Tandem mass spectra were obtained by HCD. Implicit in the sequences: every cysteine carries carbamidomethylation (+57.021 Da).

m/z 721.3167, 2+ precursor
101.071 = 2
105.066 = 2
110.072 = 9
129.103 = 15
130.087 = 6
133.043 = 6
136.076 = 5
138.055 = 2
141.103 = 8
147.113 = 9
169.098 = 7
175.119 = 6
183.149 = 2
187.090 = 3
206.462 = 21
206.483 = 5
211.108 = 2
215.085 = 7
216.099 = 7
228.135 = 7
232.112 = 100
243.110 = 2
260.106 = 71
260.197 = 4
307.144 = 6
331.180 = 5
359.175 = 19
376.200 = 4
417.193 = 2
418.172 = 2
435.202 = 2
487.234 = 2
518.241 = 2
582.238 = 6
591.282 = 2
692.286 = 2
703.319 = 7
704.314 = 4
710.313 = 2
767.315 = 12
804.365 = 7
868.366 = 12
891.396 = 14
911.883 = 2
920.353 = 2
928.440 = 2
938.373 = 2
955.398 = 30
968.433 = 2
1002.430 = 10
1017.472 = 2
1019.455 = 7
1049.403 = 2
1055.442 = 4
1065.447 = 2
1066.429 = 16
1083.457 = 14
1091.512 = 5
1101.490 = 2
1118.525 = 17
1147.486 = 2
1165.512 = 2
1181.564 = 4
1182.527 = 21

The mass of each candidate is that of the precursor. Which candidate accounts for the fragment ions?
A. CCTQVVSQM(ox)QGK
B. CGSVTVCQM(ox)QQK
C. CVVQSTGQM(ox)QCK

Select C (CVVQSTGQM(ox)QCK). Matches among the b and y ions: 1 for A, 1 for B and 12 for C.

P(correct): 0.99
Peak annotations: 147.113 (y1+); 307.144 (y2+); 435.202 (y3+); 582.238 (y4+); 767.315 (y6+); 868.366 (y7+); 955.398 (y8+); 1083.457 (y9+); 1182.527 (y10+); 260.106 (b2+); 359.175 (b3+); 487.234 (b4+); 129.103 (y1-H2O+); 130.087 (y1-NH3+); 417.193 (y3-H2O+); 418.172 (y3-NH3+); 518.241 (y4-CH4SO+); 703.319 (y6-CH4SO+); 804.365 (y7-CH4SO+); 891.396 (y8-CH4SO+); 938.373 (y8-NH3+); 1019.455 (y9-CH4SO+); 1065.447 (y9-H2O+); 1066.429 (y9-NH3+); 1118.525 (y10-CH4SO+); 133.043 (a1+); 232.112 (a2+); 331.180 (a3+); 216.099 (int(QS)); 228.135 (int(VQ)); 101.071 (imm(Q))